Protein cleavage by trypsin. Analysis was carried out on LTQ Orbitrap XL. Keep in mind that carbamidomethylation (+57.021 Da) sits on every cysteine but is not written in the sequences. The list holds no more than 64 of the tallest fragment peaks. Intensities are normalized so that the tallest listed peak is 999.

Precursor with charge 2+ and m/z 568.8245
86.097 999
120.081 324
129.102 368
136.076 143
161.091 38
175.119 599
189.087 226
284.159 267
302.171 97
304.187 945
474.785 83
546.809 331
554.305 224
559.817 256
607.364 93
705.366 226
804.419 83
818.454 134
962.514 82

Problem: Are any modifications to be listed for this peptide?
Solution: No.

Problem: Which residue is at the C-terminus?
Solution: That is arginine (R).

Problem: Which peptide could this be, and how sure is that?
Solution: TSLLDYIRR (strong)

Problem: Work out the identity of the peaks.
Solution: 86.097 = immonium L/I; 304.187 = y4(2+); 175.119 = y1; 284.159 = b3-H2O; 559.817 = p-H2O(2+); 189.087 = b2; 705.366 = y5-NH3; 136.076 = immonium Y; 818.454 = y6-NH3; 302.171 = b3; 607.364 = y4; 474.785 = y7(2+); 161.091 = a2

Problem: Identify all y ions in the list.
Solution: y1, y4 and y7.

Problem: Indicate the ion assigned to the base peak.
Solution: mz=86.097; ion=immonium L/I; description=the immonium ion of leucine or isoleucine

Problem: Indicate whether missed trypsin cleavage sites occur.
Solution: Yes, 1; the enzyme did not cut after R8.

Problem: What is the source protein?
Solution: Translation initiation factor IF-2 (infB, Q88DV7), residues 362 to 370.